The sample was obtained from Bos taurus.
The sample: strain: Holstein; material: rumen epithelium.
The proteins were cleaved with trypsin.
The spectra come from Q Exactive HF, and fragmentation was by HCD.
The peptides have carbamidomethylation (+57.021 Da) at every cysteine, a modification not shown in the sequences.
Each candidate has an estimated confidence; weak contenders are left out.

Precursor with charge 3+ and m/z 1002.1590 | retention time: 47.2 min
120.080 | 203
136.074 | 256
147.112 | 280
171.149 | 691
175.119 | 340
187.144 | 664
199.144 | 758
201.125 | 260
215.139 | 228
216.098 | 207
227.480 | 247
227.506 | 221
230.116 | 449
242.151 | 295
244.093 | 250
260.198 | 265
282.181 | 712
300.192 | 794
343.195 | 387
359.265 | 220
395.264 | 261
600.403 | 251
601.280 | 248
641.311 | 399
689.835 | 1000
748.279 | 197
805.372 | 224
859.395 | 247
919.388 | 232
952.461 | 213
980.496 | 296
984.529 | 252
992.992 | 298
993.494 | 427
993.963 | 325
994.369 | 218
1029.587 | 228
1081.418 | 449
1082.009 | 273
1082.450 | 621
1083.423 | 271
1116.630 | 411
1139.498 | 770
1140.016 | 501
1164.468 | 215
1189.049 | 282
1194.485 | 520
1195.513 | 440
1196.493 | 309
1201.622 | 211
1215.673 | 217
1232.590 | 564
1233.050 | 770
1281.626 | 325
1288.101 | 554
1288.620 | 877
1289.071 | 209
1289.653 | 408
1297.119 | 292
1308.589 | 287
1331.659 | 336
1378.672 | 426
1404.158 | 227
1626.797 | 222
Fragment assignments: 147.112 y1 +K; 260.198 y2 +I; 359.265 y3 +V; 600.403 y5 +LQ; 1029.587 y9; 1116.630 y10 +S; 1215.673 y11 +V; 1082.009 y19++; 1139.498 y20++ +D; 1189.049 y21++ +V; 1232.590 y22++ +S; 199.144 b2 +VV; 300.192 b3 +T; 1288.101 y23-NH3++; 282.181 b3-H2O; 395.264 b4-H2O; 171.149 a2; 343.195 int(TIQ)
Top candidate: VVTIQSVDSNMCCGTHVSNLSDLQVIK - 99%
Molecular formula: C124H210N36O44S3 | Theoretical neutral mass: 3003.4464 Da | Share of listed intensity explained: 33% | Bonds covered: 13 of 26 | From protein: Alanyl-tRNA editing protein Aarsd1 (PTGES3L, F1MZR1) | Neutral mass: 3003.455 Da | Order not fixed by the main ion series: I4-Q5, S9-H16, N19-D22, L23-Q24